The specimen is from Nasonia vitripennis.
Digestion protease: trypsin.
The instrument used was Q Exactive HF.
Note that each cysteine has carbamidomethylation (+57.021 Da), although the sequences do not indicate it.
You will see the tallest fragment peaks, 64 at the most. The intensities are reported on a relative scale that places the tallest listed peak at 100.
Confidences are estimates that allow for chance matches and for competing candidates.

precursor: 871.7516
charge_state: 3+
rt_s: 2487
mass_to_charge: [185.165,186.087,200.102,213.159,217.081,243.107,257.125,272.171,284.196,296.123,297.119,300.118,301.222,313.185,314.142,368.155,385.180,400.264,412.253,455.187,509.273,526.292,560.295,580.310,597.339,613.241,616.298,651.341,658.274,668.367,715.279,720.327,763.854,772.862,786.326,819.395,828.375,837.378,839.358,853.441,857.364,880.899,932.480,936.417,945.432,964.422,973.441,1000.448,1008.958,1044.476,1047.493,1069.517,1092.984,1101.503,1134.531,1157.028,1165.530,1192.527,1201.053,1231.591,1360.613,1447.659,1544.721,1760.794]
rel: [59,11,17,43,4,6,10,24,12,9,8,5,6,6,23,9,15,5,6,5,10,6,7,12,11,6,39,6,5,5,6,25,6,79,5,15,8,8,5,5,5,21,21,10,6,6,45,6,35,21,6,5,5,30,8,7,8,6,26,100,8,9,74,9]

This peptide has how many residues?
24 residues long.

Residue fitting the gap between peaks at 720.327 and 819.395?
The match is valine (V): gap 99.068, residue mass 99.068.

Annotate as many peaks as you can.
185.17 (a2); 186.09 (int(NA)); 200.10 (int(AQ)); 213.16 (b2); 217.08 (int(SE)); 243.11 (int(QN)); 257.13 (int(NAA)); 272.17 (y2); 284.20 (b3); 300.12 (int(PSD)); 313.19 (int(IAQ)); 385.18 (int(AQNA)); 400.26 (y3); 412.25 (b4); 509.27 (b5-NH3); 526.29 (b5); 560.30 (y4); 580.31 (b6-NH3); 597.34 (b6); 613.24 (int(PSEPSD)); 616.30 (y10(2+)); 651.34 (b7-NH3); 668.37 (b7); 720.33 (y5); 763.85 (y13-H2O(2+)); 772.86 (y13(2+)); 819.40 (y6); 828.38 (y14-H2O(2+)); 837.38 (y14(2+)); 853.44 (b9); 880.90 (y15(2+)); 932.48 (y7); 936.42 (y16-NH3(2+)); 964.42 (y17-H2O(2+)); 973.44 (y17(2+)); 1000.45 (y18-NH3(2+)); 1008.96 (y18(2+)); 1044.48 (y19(2+)); 1047.49 (y8); 1069.52 (b11); 1092.98 (y20-NH3(2+)); 1101.50 (y20(2+)); 1134.53 (y9); 1157.03 (y21-NH3(2+)); 1165.53 (y21(2+)); 1192.53 (y22-NH3(2+)); 1201.05 (y22(2+)); 1231.59 (y10); 1360.61 (y11); 1447.66 (y12); 1544.72 (y13); 1760.79 (y15)

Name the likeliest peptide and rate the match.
{"VIAQNAAGQSEPSEPSDLVCCKPR": "almost certain"}